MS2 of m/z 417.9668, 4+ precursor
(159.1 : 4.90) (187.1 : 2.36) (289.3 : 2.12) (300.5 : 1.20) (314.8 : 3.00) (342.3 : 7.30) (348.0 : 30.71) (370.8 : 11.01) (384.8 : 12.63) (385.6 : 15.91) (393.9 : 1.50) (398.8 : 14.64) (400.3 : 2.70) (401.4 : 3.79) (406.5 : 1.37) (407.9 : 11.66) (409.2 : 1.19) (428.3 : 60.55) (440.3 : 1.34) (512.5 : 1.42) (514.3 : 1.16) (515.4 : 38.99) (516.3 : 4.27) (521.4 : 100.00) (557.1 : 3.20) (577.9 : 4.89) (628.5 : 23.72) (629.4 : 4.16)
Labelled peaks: immonium W (159.1), y(4)++ (289.3), y(7)+++ (348.0), y(5)++ (370.8), y(8)+++ (385.6), b(5)-H2O++ (398.8), b(2) (400.3), b(5)++ (407.9), y(6)++ (428.3), b(3) (515.4), b(3) isotope (516.3), y(7)++ (521.4), y(8)++ (577.9), b(4) (628.5), b(4) isotope (629.4)
First choice: (tmt)-LGDLWDYHQHR (0.99)
PTMs: a TMT 6/10/11-plex tag on the N-terminus; Monoisotopic mass: 1667.8371 Da; Mass error: +0.6 ppm; Intensity explained: 89%; Backbone bonds with an ion: 6 of 10; From protein: Iron-sulfur cluster assembly factor IBA57, mitochondrial (IBA57, Q5T440); Location: 213-223; Species: Homo sapiens; Observed mass: 1667.838 Da

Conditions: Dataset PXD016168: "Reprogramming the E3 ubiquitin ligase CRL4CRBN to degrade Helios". The sample was obtained from Homo sapiens. Conditions of this sample: run type: fraction series; strain: Jurkat; material: cells; health: T-cell acute lymphoblastic leukemia cell line; time: 4 hours; tmt channels: vehicle (DMSO) x3, ALV1 1 µM, ALV2 1 µM; fraction: 17. Digestion: trypsin. Fragment spectra were generated by CID and measured on Orbitrap Fusion Lumos. Expect fragment mass errors of up to 0.5 m/z.